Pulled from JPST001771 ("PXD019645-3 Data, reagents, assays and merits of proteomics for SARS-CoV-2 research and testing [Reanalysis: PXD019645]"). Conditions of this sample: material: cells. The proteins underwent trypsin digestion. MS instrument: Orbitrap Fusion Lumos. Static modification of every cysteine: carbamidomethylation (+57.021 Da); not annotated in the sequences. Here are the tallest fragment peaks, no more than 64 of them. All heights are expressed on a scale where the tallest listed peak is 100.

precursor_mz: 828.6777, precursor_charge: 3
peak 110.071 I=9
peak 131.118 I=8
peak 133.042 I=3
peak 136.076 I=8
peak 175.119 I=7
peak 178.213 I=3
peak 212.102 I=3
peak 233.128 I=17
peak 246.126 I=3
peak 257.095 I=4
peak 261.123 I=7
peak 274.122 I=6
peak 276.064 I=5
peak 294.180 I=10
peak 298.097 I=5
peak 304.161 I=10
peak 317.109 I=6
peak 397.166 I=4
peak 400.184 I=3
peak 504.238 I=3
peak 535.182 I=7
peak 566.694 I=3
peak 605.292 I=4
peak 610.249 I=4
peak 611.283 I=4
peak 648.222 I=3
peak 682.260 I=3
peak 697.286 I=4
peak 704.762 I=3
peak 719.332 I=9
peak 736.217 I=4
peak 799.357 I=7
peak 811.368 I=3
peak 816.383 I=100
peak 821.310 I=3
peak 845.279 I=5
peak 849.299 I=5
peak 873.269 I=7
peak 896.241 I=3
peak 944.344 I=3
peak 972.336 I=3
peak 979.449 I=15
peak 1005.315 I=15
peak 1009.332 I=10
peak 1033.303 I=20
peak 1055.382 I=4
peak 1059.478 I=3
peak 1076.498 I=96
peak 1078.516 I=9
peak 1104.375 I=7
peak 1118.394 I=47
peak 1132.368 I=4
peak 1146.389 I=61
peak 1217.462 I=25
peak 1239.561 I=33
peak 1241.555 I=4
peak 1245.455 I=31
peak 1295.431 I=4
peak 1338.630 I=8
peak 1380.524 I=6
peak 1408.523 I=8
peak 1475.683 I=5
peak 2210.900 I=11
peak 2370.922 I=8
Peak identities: 110.07 imm(H) | 133.04 imm(C(cam)) | 136.08 imm(Y) | 175.12 y1+ | 212.10 int PN | 233.13 int YP-CO | 246.13 a2+ | 261.12 int YP | 274.12 b2+ | 276.06 int CD | 298.10 int HC | 304.16 y2+ | 397.17 int CHV | 400.18 y7-NH3++ | 504.24 y4+ | 605.29 y5+ | 611.28 y10-H2O++ | 704.76 b10++ | 719.33 y6+ | 799.36 y7-NH3+ | 816.38 y7+ | 821.31 a6+ | 849.30 b6+ | 979.45 y8+ | 1009.33 b7+ | 1059.48 y9-NH3+ | 1076.50 y9+ | 1118.39 a8+ | 1146.39 b8+ | 1217.46 a9+ | 1239.56 y10+ | 1245.46 b9+ | 1338.63 y11+ | 1380.52 a10+ | 1408.52 b10+ | 1475.68 y12+ | 2210.90 y17+ | 2370.92 y18+
Best hit: ICDCYHCHVYPYPNTAEER (near certain)
PTMs: only the fixed ones; Monoisotopic mass: 2483.0093 Da; Cleavages seen: 14 of 18; Measured neutral mass: 2483.011 Da; Stretches of unproven order: D3-H6, A16-E17